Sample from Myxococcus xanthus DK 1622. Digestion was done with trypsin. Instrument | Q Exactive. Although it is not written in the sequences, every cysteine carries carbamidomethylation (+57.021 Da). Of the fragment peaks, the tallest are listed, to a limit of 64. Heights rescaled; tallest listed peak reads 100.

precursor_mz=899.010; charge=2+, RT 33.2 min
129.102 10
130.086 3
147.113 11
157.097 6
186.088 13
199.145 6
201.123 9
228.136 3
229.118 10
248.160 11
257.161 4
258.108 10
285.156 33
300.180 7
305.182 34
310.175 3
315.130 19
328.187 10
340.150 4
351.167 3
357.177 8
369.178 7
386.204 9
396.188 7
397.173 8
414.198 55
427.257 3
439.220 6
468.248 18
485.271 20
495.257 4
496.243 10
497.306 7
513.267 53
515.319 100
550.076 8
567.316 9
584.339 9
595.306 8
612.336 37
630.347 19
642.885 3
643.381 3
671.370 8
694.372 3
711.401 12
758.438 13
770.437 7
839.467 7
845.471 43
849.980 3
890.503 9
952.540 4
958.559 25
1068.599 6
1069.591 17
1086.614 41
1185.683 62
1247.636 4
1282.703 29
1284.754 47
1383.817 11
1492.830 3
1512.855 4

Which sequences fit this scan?
VGQEVVVQISKDPIGTK
Assignment confidence: 0.99

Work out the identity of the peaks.
129.102 a2; 130.086 y1-NH3; 147.113 y1; 157.097 b2; 186.088 int. GQ; 199.145 int. VV; 201.123 int. IS; 228.136 int. VQ; 229.118 int. EV; 248.160 y2; 257.161 a3; 258.108 int. QE; 285.156 b3; 305.182 y3; 310.175 int. EVV-H2O; 315.130 int. GQE; 328.187 int. EVV; 357.177 int. QEV; 386.204 a4; 396.188 b4-H2O; 397.173 b4-NH3; 414.198 b4; 427.257 int. EVVV; 485.271 a5; 495.257 b5-H2O; 496.243 b5-NH3; 497.306 y5-H2O; 513.267 b5; 515.319 y5; 584.339 b11^2; 595.306 b6-NH3; 612.336 b6; 630.347 y6; 642.885 y12^2; 643.381 y12^2 M+1; 694.372 b7-NH3; 711.401 b7; 758.438 y7; 839.467 b8; 845.471 y8; 890.503 p-NH3^2; 952.540 b9; 958.559 y9; 1068.599 y10-H2O; 1069.591 y10-NH3; 1086.614 y10; 1185.683 y11; 1282.703 b12; 1284.754 y12; 1383.817 y13; 1492.830 b14; 1512.855 y14

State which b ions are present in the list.
b2, b3, b4, b5, b6, b7, b8, b9, b11, b12 and b14.